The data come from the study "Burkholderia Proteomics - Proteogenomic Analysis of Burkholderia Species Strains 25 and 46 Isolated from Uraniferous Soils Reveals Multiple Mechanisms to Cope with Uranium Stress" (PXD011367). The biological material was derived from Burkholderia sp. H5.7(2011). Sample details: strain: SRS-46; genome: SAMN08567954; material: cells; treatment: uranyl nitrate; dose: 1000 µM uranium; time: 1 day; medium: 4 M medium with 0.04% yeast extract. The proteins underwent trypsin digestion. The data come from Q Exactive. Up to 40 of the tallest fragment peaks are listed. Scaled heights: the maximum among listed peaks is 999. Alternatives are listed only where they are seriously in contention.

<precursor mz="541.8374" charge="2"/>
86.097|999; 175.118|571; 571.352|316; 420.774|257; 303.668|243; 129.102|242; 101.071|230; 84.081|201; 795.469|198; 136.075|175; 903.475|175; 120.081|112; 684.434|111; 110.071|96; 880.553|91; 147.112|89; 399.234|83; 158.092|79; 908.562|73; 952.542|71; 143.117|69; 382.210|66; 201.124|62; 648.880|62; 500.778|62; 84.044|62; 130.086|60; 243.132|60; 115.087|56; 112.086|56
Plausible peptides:
- IERLPVSIR (98%)
Precursor mass error: -0.5 ppm; Share of listed intensity explained: 63%; Cleavages seen: 5 of 8; Neutral mass: 1081.660 Da
Fragment assignments: {"86.097": "imm L/I", "175.118": "y1", "571.352": "y5", "420.774": "y7^2", "795.469": "b7", "684.434": "y6", "880.553": "a8", "399.234": "b3", "158.092": "y1-NH3", "908.562": "b8", "952.542": "y8-NH3", "382.210": "b3-NH3", "201.124": "internal SI", "84.044": "imm E-H2O", "243.132": "b2", "112.086": "imm R-NH3"}